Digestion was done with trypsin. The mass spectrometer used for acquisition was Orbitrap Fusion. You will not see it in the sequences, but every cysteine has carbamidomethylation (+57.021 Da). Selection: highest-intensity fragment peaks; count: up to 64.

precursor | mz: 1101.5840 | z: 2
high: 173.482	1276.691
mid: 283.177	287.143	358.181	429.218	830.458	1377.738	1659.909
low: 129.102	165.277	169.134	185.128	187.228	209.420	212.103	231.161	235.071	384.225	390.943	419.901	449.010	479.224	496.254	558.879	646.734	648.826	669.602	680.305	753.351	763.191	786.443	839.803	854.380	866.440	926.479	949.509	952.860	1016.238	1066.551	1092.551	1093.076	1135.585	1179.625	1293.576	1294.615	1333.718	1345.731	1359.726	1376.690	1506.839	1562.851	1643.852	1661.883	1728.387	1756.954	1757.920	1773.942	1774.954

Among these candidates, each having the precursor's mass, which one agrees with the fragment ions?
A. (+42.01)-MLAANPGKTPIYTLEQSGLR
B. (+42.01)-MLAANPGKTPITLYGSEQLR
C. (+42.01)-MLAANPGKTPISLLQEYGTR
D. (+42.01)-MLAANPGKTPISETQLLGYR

Option C, (+42.01)-MLAANPGKTPISLLQEYGTR.

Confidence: almost certain
Fragment matches: 496.254: y4 | 753.351: y6 | 866.440: y7 | 1066.551: y9 | 1179.625: y10 | 1276.691: y11 | 1377.738: y12 | 1562.851: y14 | 1659.909: y15 | 830.458: y15²⁺ | 1773.942: y16 | 287.143: b2 | 358.181: b3 | 429.218: b4 | 926.479: b9 | 479.224: y4-NH3 | 1359.726: y12-H2O | 949.509: y18-H2O²⁺ | 680.305: b7-NH3 | 1093.076: p-NH3²⁺ | 185.128: LA internal | 212.103: NP internal | 283.177: PGK internal | 384.225: PGKT internal | 1774.954: y16 13C